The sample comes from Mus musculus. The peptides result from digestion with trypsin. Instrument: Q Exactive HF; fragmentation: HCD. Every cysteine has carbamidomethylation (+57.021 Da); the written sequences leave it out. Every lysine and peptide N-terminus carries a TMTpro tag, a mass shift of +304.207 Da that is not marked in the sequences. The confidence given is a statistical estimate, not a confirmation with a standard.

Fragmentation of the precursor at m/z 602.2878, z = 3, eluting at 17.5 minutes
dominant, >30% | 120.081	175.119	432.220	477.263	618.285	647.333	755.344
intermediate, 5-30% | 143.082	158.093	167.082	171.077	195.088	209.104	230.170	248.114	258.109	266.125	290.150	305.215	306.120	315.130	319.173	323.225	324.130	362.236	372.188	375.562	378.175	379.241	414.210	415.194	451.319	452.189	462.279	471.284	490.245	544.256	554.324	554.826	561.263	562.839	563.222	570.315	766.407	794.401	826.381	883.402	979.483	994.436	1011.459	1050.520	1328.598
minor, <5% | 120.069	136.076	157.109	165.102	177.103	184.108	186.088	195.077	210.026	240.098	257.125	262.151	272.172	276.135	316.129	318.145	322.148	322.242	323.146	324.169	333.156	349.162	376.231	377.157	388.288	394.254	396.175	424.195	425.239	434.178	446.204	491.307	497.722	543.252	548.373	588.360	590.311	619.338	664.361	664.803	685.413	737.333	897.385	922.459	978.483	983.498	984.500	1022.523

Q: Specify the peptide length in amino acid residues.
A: Number of residues: 15.

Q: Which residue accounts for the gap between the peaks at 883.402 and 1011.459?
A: With a residue mass of 128.059, glutamine (Q) matches the gap of 128.057.

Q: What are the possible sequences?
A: GDP(ox)GFQGAHGEP(ox)GSR (90%)

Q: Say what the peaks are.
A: 175.119 y1, 262.151 y2, 319.173 y3, 432.220 y4, 561.263 y5, 618.285 y6, 755.344 y7, 378.175 y7 2+, 826.381 y8, 883.402 y9, 1011.459 y10, 1328.598 y13, 664.803 y13 2+, 362.236 b1, 477.263 b2, 590.311 b3, 647.333 b4, 794.401 b5, 922.459 b6, 979.483 b7, 1050.520 b8, 157.109 y1-H2O, 158.093 y1-NH3, 414.210 y4-H2O, 415.194 y4-NH3, 543.252 y5-H2O, 737.333 y7-H2O, 994.436 y10-NH3, 497.722 y10-NH3 2+, 619.338 a4, 766.407 a5, 1022.523 a8, 143.082 internal-P(ox)G-CO, 171.077 internal-P(ox)G, 186.088 internal-QG, 195.088 internal-HG, 209.104 internal-AH, 240.098 internal-P(ox)GS-H2O, 257.125 internal-QGA, 258.109 internal-P(ox)GS, 266.125 internal-GAH, 276.135 internal-FQ, 306.120 internal-HGE-H2O, 318.145 internal-P(ox)GF, 323.146 internal-GAHG, 324.130 internal-HGE, 333.156 internal-GFQ, 446.204 internal-P(ox)GFQ, 120.081 F immonium, 305.215 whole tag

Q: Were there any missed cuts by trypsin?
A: No site was missed.